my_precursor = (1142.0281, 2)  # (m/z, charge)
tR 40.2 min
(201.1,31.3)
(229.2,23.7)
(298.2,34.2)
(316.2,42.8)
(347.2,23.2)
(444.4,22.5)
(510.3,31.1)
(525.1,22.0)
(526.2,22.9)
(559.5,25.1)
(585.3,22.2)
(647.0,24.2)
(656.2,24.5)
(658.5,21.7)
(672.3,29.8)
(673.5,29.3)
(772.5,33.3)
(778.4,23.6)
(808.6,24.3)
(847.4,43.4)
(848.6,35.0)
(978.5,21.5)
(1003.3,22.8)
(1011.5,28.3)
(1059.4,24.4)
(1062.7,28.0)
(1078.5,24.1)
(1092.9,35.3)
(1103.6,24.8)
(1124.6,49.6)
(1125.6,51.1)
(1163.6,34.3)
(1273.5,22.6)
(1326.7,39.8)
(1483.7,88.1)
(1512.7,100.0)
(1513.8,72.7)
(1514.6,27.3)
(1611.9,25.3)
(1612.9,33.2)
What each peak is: 347.2: y3 +LSK, 510.3: y4 +Y, 847.4: y7 +SSY, 978.5: y8 +M, 1163.6: y10 +AN, 1326.7: y11 +Y, 1512.7: y13 +GE, 1611.9: y14 +V, 229.2: b2 +DI, 316.2: b3 +S, 672.3: b6 +LDQ, 298.2: b3-18, 526.2: b5-18, 1103.6: b10-17, 201.1: a2, 1513.8: y13 iso1
Best hit: DISLDQVGEYANMSSYYLSK (99%)
PTMs: none; Precursor error: +0.2 ppm; Backbone bonds with an ion: 10 of 19; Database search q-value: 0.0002; Stretches of unproven order: D1-I2, L4-Q6, G8-E9, A11-N12, S14-Y16, L18-K20

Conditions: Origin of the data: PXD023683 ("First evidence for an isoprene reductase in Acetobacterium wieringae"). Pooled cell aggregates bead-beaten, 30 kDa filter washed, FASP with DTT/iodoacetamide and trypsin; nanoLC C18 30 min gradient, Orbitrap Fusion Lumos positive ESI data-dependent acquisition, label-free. Experimental condition: organism: enrichment culture (Acetobacterium wieringae and Comamonas sp.); material: cells; medium: H2/bicarbonate minimal medium; treatment: no isoprene; time: 10 days. Digestion enzyme: trypsin. Acquisition: HCD on Orbitrap Fusion Lumos. MS2 resolution: low (0.5 m/z tolerance).